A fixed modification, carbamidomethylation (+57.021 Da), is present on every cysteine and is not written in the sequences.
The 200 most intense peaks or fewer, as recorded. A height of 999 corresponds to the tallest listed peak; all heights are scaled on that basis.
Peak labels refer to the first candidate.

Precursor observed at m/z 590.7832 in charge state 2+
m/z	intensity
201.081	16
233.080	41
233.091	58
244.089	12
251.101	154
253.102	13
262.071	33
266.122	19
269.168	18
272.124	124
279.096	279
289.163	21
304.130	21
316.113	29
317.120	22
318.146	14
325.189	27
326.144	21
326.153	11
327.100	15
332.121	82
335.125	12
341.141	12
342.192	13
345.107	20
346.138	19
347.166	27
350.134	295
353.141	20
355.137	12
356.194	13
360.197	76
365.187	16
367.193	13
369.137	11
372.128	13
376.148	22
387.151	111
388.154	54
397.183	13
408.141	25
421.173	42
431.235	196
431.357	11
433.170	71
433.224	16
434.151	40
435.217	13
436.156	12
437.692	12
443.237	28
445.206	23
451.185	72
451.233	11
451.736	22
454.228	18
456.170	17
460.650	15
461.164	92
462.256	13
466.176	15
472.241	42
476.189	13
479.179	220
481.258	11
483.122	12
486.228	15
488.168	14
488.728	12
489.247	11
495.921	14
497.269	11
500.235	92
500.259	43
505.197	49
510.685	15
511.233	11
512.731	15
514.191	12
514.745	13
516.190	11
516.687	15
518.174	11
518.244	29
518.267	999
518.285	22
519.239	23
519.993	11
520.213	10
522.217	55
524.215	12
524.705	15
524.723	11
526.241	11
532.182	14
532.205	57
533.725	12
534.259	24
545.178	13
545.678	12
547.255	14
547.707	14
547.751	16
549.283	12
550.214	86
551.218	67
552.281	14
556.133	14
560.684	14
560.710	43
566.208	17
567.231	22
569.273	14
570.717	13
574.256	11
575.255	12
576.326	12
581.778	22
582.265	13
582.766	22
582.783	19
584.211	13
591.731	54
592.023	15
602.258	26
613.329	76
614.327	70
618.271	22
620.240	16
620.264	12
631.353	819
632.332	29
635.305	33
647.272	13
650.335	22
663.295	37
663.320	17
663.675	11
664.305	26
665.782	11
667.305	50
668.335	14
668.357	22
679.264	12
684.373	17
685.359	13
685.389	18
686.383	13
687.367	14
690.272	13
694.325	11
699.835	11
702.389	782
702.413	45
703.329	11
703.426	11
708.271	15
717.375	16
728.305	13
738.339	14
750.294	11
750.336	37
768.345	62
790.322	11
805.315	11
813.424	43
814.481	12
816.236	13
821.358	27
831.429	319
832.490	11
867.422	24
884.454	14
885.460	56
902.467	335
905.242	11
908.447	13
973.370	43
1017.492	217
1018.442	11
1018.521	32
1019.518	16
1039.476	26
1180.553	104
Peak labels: 289.163 y2, 360.197 y3, 431.235 y4, 518.267 y5, 631.353 y6, 702.389 y7, 831.429 y8, 902.467 y9, 451.736 y9^2, 1017.492 y10, 279.096 b2, 350.134 b3, 479.179 b4, 550.214 b5, 663.295 b6, 750.336 b7, 821.358 b8, 500.259 y5-H2O, 684.373 y7-H2O, 685.359 y7-NH3, 813.424 y8-H2O, 884.454 y9-H2O, 332.121 b3-H2O, 461.164 b4-H2O, 532.205 b5-H2O, 251.101 a2, 451.185 a4, 522.217 a5, 635.305 a6, 581.778 prec-H2O^2, 582.265 prec-NH3^2, 1180.553 prec, 272.124 internal-AEA, 316.113 internal-DAE, 387.151 internal-DAEA, 388.154 internal-DAEA iso1, 664.305 b6 iso1
Proposed peptides:
- YDAEALSAANR 99%
PTMs: none
Elemental formula: C49H77N15O19
Precursor error: -0.1 ppm
Intensity explained: 66%
Protein's organism: Caulobacter vibrioides

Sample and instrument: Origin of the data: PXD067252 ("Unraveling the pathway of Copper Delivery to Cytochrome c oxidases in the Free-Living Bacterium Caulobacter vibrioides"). The specimen is from Caulobacter vibrioides NA1000. Protein digestion was performed with trypsin. Spectra from timsTOF Pro.